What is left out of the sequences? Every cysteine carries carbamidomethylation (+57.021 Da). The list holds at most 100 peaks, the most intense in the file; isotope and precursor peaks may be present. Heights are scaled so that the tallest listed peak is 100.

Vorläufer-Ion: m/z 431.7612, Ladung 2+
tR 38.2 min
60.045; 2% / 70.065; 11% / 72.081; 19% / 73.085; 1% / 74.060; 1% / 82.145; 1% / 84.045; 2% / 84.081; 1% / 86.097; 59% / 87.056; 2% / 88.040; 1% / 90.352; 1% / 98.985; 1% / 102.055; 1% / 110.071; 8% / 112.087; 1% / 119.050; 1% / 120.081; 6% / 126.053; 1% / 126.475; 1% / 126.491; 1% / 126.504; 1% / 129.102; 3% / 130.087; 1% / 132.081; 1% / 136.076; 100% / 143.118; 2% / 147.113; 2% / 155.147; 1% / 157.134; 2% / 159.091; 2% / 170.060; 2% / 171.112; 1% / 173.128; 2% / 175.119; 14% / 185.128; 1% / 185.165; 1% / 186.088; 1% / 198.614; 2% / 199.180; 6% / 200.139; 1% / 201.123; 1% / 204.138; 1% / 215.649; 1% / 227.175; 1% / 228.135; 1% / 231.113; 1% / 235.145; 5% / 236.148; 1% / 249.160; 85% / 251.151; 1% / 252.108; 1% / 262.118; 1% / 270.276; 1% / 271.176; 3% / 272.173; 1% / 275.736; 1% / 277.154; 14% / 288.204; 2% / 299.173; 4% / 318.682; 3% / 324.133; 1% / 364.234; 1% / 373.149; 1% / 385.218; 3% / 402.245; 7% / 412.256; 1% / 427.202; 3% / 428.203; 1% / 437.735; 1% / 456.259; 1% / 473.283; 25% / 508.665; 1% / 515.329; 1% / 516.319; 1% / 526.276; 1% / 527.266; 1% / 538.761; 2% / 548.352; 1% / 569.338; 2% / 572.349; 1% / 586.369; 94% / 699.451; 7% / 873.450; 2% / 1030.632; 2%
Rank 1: YILANIR
Confidence in the match: very high
Chemical formula: C40H67N11O10
Calculated monoisotopic mass: 861.5072 Da
Precursor mass error: +0.7 ppm
Matched intensity: 80%
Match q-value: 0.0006
From protein: Uncharacterized protein (SMACR_05894, A0A8S8ZXQ6)
Location: 234-240
Species: Sordaria macrospora
Labelled peaks: 86.097 is Imm-L/I, 87.056 is Imm-N, 112.087 is Imm-R-NH3, 136.076 is Imm-Y, 157.134 is internal LA-CO, 175.119 is y1, 185.128 is internal LA, 186.088 is internal AN, 199.180 is internal IL-CO, 200.139 is internal NI-CO, 227.175 is internal IL, 228.135 is internal NI, 249.160 is a2, 271.176 is y2-NH3, 277.154 is b2, 288.204 is y2, 299.173 is internal LAN, 385.218 is y3-NH3, 402.245 is y3, 412.256 is internal ILAN, 456.259 is y4-NH3, 473.283 is y4, 569.338 is y5-NH3, 586.369 is y5, 699.451 is y6

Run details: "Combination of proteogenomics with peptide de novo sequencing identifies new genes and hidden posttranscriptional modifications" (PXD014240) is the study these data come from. The sample is from Sordaria macrospora. Sample details: strain: R19027 (wild type); genotype: wild type; genome: PRJNA391581; material: mycelium; time: 7 days; medium: BMM liquid medium; method: trypsin digestion, pH 8. The proteins underwent trypsin digestion.